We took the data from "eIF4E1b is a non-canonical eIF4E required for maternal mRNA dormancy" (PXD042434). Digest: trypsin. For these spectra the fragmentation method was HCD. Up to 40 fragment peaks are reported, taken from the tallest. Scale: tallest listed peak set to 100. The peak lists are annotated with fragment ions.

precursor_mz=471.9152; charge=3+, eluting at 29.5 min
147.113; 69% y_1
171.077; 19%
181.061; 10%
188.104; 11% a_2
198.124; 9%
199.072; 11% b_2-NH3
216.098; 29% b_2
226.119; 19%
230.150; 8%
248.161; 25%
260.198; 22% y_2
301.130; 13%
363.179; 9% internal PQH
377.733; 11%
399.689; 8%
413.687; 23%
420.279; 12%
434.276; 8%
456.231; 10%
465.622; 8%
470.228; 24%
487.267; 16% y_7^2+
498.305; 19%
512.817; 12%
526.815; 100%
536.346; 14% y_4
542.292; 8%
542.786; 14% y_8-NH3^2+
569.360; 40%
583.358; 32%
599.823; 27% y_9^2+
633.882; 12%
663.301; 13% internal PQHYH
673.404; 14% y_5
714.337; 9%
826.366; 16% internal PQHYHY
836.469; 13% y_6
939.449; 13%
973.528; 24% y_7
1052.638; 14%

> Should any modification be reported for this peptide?
None.

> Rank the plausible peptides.
TNPQHYHYLIK (very strong, 99%)

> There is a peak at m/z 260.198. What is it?
m/z 260.198 is labelled y_2, which refers to the last 2 residues (IK), charge 1+.

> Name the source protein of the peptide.
Unconventional myosin-Ic (myo1c, A5PF48), residues 225 to 235 (other genes whose proteins hold it: 1).

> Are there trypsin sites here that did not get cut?
No site was missed.